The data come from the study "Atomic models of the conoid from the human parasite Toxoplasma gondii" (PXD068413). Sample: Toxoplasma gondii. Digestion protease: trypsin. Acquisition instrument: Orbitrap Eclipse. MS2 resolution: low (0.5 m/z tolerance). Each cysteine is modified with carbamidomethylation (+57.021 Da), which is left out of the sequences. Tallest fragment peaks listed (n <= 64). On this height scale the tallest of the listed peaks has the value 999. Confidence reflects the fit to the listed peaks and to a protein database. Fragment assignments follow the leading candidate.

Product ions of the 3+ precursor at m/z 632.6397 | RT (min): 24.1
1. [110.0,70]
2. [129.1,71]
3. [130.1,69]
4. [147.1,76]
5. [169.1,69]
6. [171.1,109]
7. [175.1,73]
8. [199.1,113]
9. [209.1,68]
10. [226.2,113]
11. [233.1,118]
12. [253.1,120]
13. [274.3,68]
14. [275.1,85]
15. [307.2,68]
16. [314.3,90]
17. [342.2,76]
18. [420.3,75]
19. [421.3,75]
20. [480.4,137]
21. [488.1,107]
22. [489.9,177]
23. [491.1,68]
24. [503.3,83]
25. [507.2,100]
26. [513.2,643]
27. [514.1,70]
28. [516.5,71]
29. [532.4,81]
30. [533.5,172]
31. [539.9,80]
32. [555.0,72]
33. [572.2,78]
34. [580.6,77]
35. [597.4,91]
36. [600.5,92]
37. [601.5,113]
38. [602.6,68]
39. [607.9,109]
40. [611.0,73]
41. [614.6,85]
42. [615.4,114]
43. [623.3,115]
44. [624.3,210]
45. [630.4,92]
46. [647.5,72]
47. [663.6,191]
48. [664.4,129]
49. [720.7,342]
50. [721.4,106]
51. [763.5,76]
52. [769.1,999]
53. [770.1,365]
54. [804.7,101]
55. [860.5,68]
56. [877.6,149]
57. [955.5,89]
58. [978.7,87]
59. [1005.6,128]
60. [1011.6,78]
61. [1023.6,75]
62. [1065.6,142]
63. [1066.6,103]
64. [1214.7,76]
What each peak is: 175.1 y1 +R | 630.4 y6 | 955.5 y9 +TSH | 572.2 y11++ +GM | 1214.7 y12 +A | 607.9 y12++ | 720.7 y14++ +PQ | 769.1 y15++ +P | 804.7 y16++ +A | 513.2 y15+++ or b12-H2O++ | 110.0 imm H
Best candidate: GSGSAPPQAGMTSHSALSPR
Certainty: probable, 90%
Theoretical neutral mass: 1894.8956 Da | Explained intensity: 33% | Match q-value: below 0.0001 | Protein match: Palmitoyltransferase (TGME49_278850, A0A125YWM0) | Position in protein: 37-56 | Organism: Toxoplasma gondii | Residues the ladder does not order: G1-S4, P7-Q8, G10-M11, T12-H14, S15-P19